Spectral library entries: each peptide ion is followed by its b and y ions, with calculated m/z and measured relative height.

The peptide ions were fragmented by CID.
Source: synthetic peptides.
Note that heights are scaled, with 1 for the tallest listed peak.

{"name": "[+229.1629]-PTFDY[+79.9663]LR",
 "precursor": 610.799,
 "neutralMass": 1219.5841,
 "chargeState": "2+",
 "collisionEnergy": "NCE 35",
 "mass": [175.119, 288.203, 327.223, 428.271, 531.233, 575.339, 646.260, 690.366, 793.328, 894.376, 933.396, 1046.480],
 "i": [0.070, 0.030, 0.010, 0.130, 1.000, 0.100, 0.100, 0.860, 0.070, 0.070, 0.100, 0.260],
 "ion": ["y1", "y2", "b1", "b2", "y3", "b3", "y4", "b4", "y5", "y6", "b5", "b6"]}

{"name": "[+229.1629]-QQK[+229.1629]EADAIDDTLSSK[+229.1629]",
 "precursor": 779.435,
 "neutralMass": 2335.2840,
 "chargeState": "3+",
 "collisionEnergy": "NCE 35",
 "mass": [358.229, 376.276, 422.276, 463.308, 486.287, 486.798, 522.316, 550.340, 554.308, 579.830, 615.348, 663.424, 671.890, 729.404, 747.380, 764.472, 786.917, 837.441, 879.498, 893.983, 926.009, 937.499, 981.015, 990.039, 994.525, 1107.609, 1158.652, 1178.647, 1229.689, 1293.674, 1364.711, 1457.800],
 "i": [0.020, 0.070, 0.020, 0.080, 0.080, 0.040, 0.050, 0.250, 0.010, 1.000, 0.290, 0.130, 0.340, 0.390, 0.060, 0.260, 0.190, 0.120, 0.230, 0.180, 0.020, 0.090, 0.060, 0.030, 0.170, 0.040, 0.030, 0.230, 0.020, 0.030, 0.010, 0.010],
 "ion": ["b1", "y1", "b3^2", "y2", "b2", "b4^2", "b5^2", "y3", "y8^2", "b6^2", "b7^2", "y4", "b8^2", "b9^2", "y12^2", "y5", "b10^2", "b11^2", "y6", "b12^2", "y13^2", "b13^2", "b14^2", "y14^2", "y7", "y8", "b6", "y9", "b7", "y10", "y11", "b9"]}

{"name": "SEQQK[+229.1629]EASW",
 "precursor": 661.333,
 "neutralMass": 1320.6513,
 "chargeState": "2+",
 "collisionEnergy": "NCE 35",
 "mass": [205.097, 217.082, 292.129, 345.140, 363.166, 415.732, 425.237, 473.199, 480.253, 489.266, 492.209, 515.772, 553.296, 559.288, 617.817, 830.457, 849.467, 959.500, 977.525, 1030.537, 1105.584, 1117.569],
 "i": [0.090, 0.020, 0.420, 0.060, 0.070, 0.020, 0.010, 0.070, 0.070, 0.040, 0.150, 0.270, 0.390, 1.000, 0.040, 0.280, 0.150, 0.250, 0.090, 0.700, 0.010, 0.130],
 "ion": ["y1", "b2", "y2", "b3", "y3", "b5^2", "y5^2", "b4", "b6^2", "y6^2", "y4", "b7^2", "y7^2", "b8^2", "y8^2", "b5", "y5", "b6", "y6", "b7", "y7", "b8"]}

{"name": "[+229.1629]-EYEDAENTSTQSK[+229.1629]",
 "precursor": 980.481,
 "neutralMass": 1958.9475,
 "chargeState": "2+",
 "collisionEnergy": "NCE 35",
 "mass": [359.213, 376.276, 463.308, 522.276, 591.366, 651.319, 692.414, 766.346, 779.446, 837.383, 880.494, 966.425, 994.537, 1080.468, 1123.579, 1181.516, 1194.616, 1268.548, 1309.643, 1369.596, 1438.686, 1497.654, 1584.686, 1601.749],
 "i": [0.120, 0.060, 0.120, 0.090, 0.070, 0.190, 0.100, 1.000, 0.190, 0.120, 0.160, 0.180, 0.230, 0.130, 0.140, 0.110, 0.800, 0.040, 0.210, 0.020, 0.080, 0.100, 0.060, 0.160],
 "ion": ["b1", "y1", "y2", "b2", "y3", "b3", "y4", "b4", "y5", "b5", "y6", "b6", "y7", "b7", "y8", "b8", "y9", "b9", "y10", "b10", "y11", "b11", "b12", "y12"]}

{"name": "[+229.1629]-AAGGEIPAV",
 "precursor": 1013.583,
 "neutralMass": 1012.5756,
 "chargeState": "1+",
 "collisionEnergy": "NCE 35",
 "mass": [372.244, 429.266, 486.287, 615.330, 728.414, 825.467, 896.504],
 "i": [0.020, 0.020, 0.030, 0.670, 1.000, 0.030, 0.130],
 "ion": ["b2", "b3", "b4", "b5", "b6", "b7", "b8"]}

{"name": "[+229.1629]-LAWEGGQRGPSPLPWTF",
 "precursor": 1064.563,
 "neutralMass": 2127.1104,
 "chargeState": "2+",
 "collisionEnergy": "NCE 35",
 "mass": [343.254, 414.291, 453.213, 550.266, 592.822, 600.371, 641.349, 663.350, 671.849, 684.865, 700.359, 729.413, 733.391, 760.403, 764.881, 786.435, 789.933, 838.460, 843.456, 847.435, 857.920, 893.439, 931.499, 944.488, 971.515, 982.023, 1001.509, 1127.616, 1157.610, 1184.637, 1281.690, 1285.669, 1342.690, 1368.722, 1399.712, 1465.775, 1528.754, 1578.859, 1714.834, 1785.871],
 "i": [0.210, 0.280, 0.010, 0.260, 0.020, 0.250, 0.020, 0.020, 0.020, 0.130, 0.010, 0.670, 0.070, 0.130, 0.020, 0.140, 0.980, 0.220, 0.110, 0.020, 0.020, 0.010, 1.000, 0.070, 0.300, 0.920, 0.130, 0.290, 0.140, 0.110, 0.020, 0.070, 0.130, 0.290, 0.790, 0.030, 0.320, 0.890, 0.300, 0.340],
 "ion": ["b1", "b2", "y3", "y4", "b9^2", "b3", "b10^2", "y5", "y12^2", "b11^2", "y13^2", "b4", "b12^2", "y6", "y14^2", "b5", "b13^2", "b14^2", "b6", "y7", "y15^2", "y16^2", "b15^2", "y8", "b7", "b16^2", "y9", "b8", "y10", "b9", "b10", "y11", "y12", "b11", "y13", "b12", "y14", "b13", "y15", "y16"]}

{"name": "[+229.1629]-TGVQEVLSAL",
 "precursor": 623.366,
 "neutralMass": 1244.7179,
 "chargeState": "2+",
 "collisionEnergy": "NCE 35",
 "mass": [290.171, 403.255, 843.477, 956.561, 1043.593],
 "i": [0.400, 0.400, 0.600, 1.000, 0.200],
 "ion": ["y3", "y4", "b6", "b7", "b8"]}

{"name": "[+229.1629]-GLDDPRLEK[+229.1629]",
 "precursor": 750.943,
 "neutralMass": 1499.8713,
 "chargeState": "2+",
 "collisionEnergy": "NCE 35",
 "mass": [376.276, 400.276, 436.282, 515.303, 618.402, 630.330, 871.556, 986.583, 1125.610],
 "i": [0.020, 0.010, 0.340, 0.130, 0.030, 1.000, 0.950, 0.040, 0.010],
 "ion": ["y1", "b2", "y5^2", "b3", "y3", "b4", "y5", "y6", "b8"]}

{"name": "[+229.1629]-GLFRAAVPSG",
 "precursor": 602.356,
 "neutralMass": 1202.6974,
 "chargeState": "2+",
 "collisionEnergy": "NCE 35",
 "mass": [260.124, 287.192, 329.188, 359.193, 387.745, 400.276, 423.263, 459.264, 472.798, 501.267, 521.324, 547.344, 564.840, 657.368, 703.445, 774.482, 804.436, 845.519, 917.520, 944.588],
 "i": [0.700, 0.090, 0.030, 0.040, 0.080, 0.140, 0.380, 0.910, 1.000, 0.010, 0.370, 0.130, 0.570, 0.060, 0.070, 0.030, 0.140, 0.190, 0.240, 0.990],
 "ion": ["y3", "b1", "y7^2", "y4", "b5^2", "b2", "b6^2", "y9^2", "b7^2", "y6", "b8^2", "b3", "b9^2", "y7", "b4", "b5", "y8", "b6", "y9", "b7"]}

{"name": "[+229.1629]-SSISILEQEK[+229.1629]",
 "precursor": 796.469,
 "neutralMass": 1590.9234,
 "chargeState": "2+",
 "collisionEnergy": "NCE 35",
 "mass": [317.202, 376.276, 404.234, 505.318, 517.318, 604.350, 633.377, 638.372, 717.434, 762.419, 830.518, 875.504, 959.561, 988.588, 1075.620, 1087.620, 1188.704, 1216.662, 1275.736],
 "i": [0.140, 0.630, 0.400, 0.310, 0.350, 0.680, 0.610, 0.020, 0.790, 0.740, 0.540, 1.000, 0.720, 0.290, 0.960, 0.250, 0.200, 0.420, 0.250],
 "ion": ["b1", "y1", "b2", "y2", "b3", "b4", "y3", "y9^2", "b5", "y4", "b6", "y5", "b7", "y6", "y7", "b8", "y8", "b9", "y9"]}

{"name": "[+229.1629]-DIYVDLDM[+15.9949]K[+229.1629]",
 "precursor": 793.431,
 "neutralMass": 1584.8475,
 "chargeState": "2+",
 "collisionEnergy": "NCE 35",
 "mass": [345.197, 376.276, 458.281, 523.311, 621.345, 638.338, 720.413, 751.422, 835.440, 866.449, 948.524, 965.518, 1063.551, 1128.581, 1210.586, 1241.665],
 "i": [0.150, 0.050, 0.200, 0.450, 0.210, 0.050, 0.220, 0.410, 0.780, 0.170, 0.110, 0.110, 1.000, 0.130, 0.020, 0.120],
 "ion": ["b1", "y1", "b2", "y2", "b3", "y3", "b4", "y4", "b5", "y5", "b6", "y6", "b7", "y7", "b8", "y8"]}

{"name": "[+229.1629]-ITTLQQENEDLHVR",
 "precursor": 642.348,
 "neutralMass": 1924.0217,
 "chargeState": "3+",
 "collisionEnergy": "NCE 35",
 "mass": [206.127, 262.669, 274.187, 320.182, 343.254, 384.704, 411.246, 441.725, 444.302, 506.246, 524.330, 545.350, 570.276, 634.305, 639.357, 658.434, 690.847, 741.371, 768.400, 786.492, 791.895, 826.428, 875.962, 882.443, 914.551, 1011.485, 1043.593, 1139.544, 1157.636, 1267.603, 1401.706, 1514.790],
 "i": [0.020, 0.100, 0.180, 0.260, 0.090, 0.040, 0.440, 0.320, 0.110, 0.140, 0.440, 0.740, 0.170, 0.080, 0.020, 1.000, 0.030, 0.020, 0.300, 0.990, 0.010, 0.680, 0.670, 0.760, 0.260, 0.450, 0.210, 0.220, 0.020, 0.020, 0.050, 0.050],
 "ion": ["y3^2", "y4^2", "y2", "y5^2", "b1", "y6^2", "y3", "y7^2", "b2", "y8^2", "y4", "b3", "y9^2", "y10^2", "y5", "b4", "y11^2", "y12^2", "y6", "b5", "y13^2", "b12^2", "b13^2", "y7", "b6", "y8", "b7", "y9", "b8", "y10", "b10", "b11"]}

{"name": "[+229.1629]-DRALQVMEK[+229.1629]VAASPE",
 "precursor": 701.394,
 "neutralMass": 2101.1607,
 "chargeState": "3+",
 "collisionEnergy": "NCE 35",
 "mass": [245.113, 251.153, 332.145, 343.213, 345.197, 407.243, 456.777, 474.219, 501.298, 522.297, 530.298, 572.335, 573.288, 586.818, 595.818, 645.352, 685.419, 765.447, 801.442, 814.982, 850.500, 879.493, 886.019, 912.546, 929.535, 930.546, 978.061, 1059.588, 1172.630, 1190.629],
 "i": [0.313, 0.030, 0.149, 0.060, 0.149, 0.119, 0.149, 0.030, 0.015, 0.045, 0.075, 0.119, 0.119, 0.119, 0.030, 0.060, 0.179, 0.254, 0.030, 0.418, 0.642, 0.164, 0.910, 0.075, 1.000, 0.418, 0.045, 0.060, 0.060, 0.030],
 "ion": ["y2", "b2^2", "y3", "b4^2", "b1", "b5^2", "b6^2", "y5", "b2", "b7^2", "y8^2", "b3", "y6", "b8^2", "y9^2", "y10^2", "b4", "b9^2", "y13^2", "b10^2", "b11^2", "y14^2", "b12^2", "b6", "b13^2", "y7", "b14^2", "y8", "b8", "y9"]}

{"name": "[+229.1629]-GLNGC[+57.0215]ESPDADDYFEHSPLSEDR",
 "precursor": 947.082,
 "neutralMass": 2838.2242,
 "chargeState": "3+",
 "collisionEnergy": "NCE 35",
 "mass": [287.192, 290.146, 358.682, 400.276, 402.198, 419.188, 470.728, 506.221, 514.319, 535.249, 571.340, 608.783, 619.305, 690.315, 716.357, 731.371, 747.828, 803.389, 805.342, 840.860, 860.413, 940.448, 947.445, 990.416, 1044.498, 1054.938, 1069.491, 1110.971, 1134.953, 1159.525, 1163.464, 1211.029, 1216.559, 1230.562, 1275.550, 1277.027, 1333.063, 1345.589, 1379.623, 1460.616, 1494.650, 1609.677, 1623.679, 1680.714, 1770.748, 1899.790],
 "i": [0.036, 0.071, 0.036, 0.107, 0.036, 0.036, 0.107, 0.143, 0.232, 0.054, 0.125, 0.089, 0.071, 0.054, 1.000, 0.125, 0.447, 0.982, 0.214, 0.536, 0.679, 0.107, 0.071, 0.125, 0.071, 0.071, 0.357, 0.107, 0.089, 0.500, 0.161, 0.107, 0.286, 0.107, 0.268, 0.107, 0.411, 0.339, 0.089, 0.411, 0.071, 0.054, 0.125, 0.018, 0.089, 0.214],
 "ion": ["b1", "y2", "y6^2", "b2", "y7^2", "y3", "y8^2", "y4", "b3", "y9^2", "b4", "y10^2", "y5", "y11^2", "y6", "b5", "y12^2", "y7", "y13^2", "y14^2", "b6", "y8", "b7", "y17^2", "b8", "y18^2", "y9", "b18^2", "y19^2", "b9", "y20^2", "b20^2", "y10", "b10", "b21^2", "y22^2", "b22^2", "b11", "y11", "b12", "y12", "y13", "b13", "y14", "b14", "b15"]}